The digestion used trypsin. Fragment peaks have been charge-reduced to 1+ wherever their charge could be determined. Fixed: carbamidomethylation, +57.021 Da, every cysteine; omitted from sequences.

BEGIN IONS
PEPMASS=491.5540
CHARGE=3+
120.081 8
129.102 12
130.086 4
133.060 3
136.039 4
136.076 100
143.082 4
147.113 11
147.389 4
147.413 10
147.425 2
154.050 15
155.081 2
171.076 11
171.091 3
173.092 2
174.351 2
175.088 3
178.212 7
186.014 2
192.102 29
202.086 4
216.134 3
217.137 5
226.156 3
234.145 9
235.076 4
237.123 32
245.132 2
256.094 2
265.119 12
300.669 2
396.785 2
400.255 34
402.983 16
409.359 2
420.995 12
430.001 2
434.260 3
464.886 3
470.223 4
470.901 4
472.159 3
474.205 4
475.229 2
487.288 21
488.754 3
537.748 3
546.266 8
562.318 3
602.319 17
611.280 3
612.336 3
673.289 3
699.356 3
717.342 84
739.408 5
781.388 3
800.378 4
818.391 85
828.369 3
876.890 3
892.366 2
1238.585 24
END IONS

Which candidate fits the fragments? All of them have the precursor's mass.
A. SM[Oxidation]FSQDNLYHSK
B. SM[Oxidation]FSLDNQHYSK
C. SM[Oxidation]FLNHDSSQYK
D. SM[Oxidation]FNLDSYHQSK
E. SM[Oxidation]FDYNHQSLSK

Best fit: E

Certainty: secure, 99%
Ions assigned:
| m/z | ion |
|---|---|
| 120.081 | imm F |
| 129.102 | y1-H2O |
| 130.086 | y1-NH3 |
| 136.076 | imm Y |
| 147.113 | y1 |
| 171.076 | b2-CH4SO |
| 216.134 | y2-H2O |
| 234.145 | y2 |
| 235.076 | b2 |
| 434.260 | y4 |
| 470.223 | prec-CH4SO+++ |
| 488.754 | y8++ |
| 537.748 | y9-NH3++ |
| 546.266 | y9++ |
| 562.318 | y5 |
| 611.280 | y10-NH3++ |
| 1238.585 | y10 |